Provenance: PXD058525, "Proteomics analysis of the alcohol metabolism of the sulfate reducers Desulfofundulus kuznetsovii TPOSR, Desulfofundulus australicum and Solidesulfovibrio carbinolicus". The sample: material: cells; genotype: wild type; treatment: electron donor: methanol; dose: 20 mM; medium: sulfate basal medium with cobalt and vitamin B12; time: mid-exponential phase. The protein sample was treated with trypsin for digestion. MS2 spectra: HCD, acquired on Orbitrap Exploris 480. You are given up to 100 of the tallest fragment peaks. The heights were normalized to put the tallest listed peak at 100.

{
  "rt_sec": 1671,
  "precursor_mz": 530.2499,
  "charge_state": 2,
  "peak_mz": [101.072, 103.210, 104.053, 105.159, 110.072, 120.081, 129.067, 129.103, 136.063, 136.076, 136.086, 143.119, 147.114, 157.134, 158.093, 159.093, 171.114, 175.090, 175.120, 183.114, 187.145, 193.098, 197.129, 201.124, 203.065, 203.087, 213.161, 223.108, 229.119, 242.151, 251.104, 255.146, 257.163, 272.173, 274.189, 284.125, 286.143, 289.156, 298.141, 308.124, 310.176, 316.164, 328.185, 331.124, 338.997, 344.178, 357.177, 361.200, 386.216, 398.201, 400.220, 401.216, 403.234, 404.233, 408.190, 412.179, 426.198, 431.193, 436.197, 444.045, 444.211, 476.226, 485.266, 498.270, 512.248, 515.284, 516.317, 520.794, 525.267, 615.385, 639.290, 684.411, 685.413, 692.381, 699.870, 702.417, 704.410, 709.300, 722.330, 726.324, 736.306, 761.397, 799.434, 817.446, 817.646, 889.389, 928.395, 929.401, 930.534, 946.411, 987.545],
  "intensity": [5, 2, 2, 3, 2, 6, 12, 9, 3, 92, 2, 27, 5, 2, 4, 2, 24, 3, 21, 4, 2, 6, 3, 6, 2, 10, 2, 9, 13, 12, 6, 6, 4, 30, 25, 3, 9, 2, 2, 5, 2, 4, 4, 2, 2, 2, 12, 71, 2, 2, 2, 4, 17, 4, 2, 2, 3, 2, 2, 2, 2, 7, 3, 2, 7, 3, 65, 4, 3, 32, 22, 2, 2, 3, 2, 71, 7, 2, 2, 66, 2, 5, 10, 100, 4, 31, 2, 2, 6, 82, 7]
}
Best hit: LGYSYDWR (prob. 99%)
PTMs: none
Elemental formula: C50H66N12O14
Calculated monoisotopic mass: 1058.4821 Da
Precursor error: +2.9 ppm
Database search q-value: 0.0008
Protein: Leucine--tRNA ligase (leuS, A0A4P6HP58)
Position in protein: 114-121
Precursor neutral mass: 1058.485 Da
Residues the ladder does not order: none
Peak identities: 175.120 y1; 361.200 y2; 476.226 y3; 639.290 y4; 726.324 y5; 889.389 y6; 946.411 y7; 171.114 b2; 158.093 y1-17; 709.300 y5-17; 436.197 y6-18^2; 928.395 y7-18; 316.164 b3-18; 143.119 a2; 223.108 int YS-28; 251.104 int YS; 308.124 int GYS; 136.076 Y immonium; 159.093 W immonium